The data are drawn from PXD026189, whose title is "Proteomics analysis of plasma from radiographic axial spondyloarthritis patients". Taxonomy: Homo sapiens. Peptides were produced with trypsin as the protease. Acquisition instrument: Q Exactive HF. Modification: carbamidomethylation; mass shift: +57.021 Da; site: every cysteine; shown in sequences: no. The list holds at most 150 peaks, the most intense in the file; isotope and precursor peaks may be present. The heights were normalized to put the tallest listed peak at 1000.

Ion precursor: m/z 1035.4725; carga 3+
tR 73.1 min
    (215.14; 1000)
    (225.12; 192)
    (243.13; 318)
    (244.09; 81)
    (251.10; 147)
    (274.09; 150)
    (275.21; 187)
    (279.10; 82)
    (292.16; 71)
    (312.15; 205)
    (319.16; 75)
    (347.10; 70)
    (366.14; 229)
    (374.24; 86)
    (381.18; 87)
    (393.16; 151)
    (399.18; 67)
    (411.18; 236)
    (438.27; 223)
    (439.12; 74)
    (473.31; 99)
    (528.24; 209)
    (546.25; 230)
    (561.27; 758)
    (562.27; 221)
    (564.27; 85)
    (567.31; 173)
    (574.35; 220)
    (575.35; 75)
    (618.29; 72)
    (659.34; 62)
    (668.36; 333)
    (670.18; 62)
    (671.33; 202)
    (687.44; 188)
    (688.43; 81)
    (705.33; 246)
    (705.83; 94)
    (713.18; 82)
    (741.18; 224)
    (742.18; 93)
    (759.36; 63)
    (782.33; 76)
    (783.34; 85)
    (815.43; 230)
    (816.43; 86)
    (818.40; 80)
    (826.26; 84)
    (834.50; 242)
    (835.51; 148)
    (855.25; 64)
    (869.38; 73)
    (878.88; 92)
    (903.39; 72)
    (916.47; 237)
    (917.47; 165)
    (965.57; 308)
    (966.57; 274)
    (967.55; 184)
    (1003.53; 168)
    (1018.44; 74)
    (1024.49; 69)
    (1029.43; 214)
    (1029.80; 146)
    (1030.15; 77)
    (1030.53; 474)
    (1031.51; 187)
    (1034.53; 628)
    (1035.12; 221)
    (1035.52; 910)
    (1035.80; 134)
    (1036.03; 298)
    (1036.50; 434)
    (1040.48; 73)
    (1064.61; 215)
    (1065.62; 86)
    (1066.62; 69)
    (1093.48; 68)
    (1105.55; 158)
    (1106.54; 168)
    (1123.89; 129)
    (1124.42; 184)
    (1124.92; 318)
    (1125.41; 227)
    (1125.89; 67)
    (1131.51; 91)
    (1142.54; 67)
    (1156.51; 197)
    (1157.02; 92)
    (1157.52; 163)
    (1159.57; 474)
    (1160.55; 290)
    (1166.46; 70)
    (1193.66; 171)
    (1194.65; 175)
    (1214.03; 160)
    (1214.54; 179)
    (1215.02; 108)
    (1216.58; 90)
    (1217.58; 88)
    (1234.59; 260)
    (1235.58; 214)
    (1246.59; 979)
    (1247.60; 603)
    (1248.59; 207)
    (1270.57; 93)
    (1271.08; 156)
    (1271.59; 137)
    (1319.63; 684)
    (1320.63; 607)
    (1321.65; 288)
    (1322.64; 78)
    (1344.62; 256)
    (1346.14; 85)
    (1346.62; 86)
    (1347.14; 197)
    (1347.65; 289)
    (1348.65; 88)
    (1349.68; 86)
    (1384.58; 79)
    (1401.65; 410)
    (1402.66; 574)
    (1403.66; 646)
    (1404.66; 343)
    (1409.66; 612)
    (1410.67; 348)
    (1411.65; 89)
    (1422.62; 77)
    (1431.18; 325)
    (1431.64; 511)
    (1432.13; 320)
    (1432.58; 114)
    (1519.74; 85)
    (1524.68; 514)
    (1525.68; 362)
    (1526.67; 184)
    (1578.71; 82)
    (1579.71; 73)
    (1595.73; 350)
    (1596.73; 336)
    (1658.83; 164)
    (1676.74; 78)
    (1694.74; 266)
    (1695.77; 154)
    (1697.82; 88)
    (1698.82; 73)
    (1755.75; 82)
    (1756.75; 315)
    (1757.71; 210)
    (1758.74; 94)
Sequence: ELSSFIDKGQ[Deamidated]ELCADYSENTFTEYKK isolated at M+1, probability 90%
Elemental formula: C136H203N31O50S
Calculated monoisotopic mass: 3102.4016 Da
Intensity explained: 38%
Bonds covered: 19 of 25
Protein: Vitamin D-binding protein (GC, P02774)
Protein positions: 395-420
Taxon: Homo sapiens
Neutral mass: 3103.396 Da (M+1 peak)
What each peak is:
- a2, 215.14
- y10, 1246.59
- y11, 1409.66
- y10 13C, 1247.60
- y12, 1524.68
- y9, 1159.57
- y8, 1030.53
- y12 13C, 1525.68
- y13, 1595.73
- y11 13C, 1410.67
- y13 13C, 1596.73
- y5, 668.36
- b2, 243.13
- y14 13C, 1756.75
- b15, 1694.74
- y11++, 705.33
- y7, 916.47
- y6, 815.43
- b5-H2O, 546.25
- y3, 438.27
- b11, 1235.58
- b3-H2O, 312.15
- y19++, 1156.51
- b2-H2O, 225.12
- y2, 275.21
- y12 13C2, 1526.67
- y20++ 13C, 1214.54
- y4, 567.31
- b10, 1106.54
- y7 13C, 917.47
- y20++, 1214.03
- y21++ 13C, 1271.08
- y21++ 13C2, 1271.59
- y11++ 13C, 705.83
- y21++, 1270.57
- y6 13C, 816.43
- b5, 564.27
- y14, 1755.75
- y13-NH3, 1578.71
- b15-H2O, 1676.74
- y24-NH3++, 1422.62
- y13-NH3 13C, 1579.71
- y14-H2O++, 869.38
- b11++, 618.29
- internal CAD, 347.10
- y9-NH3, 1142.54
- b4-H2O, 399.18
- b6-H2O, 659.34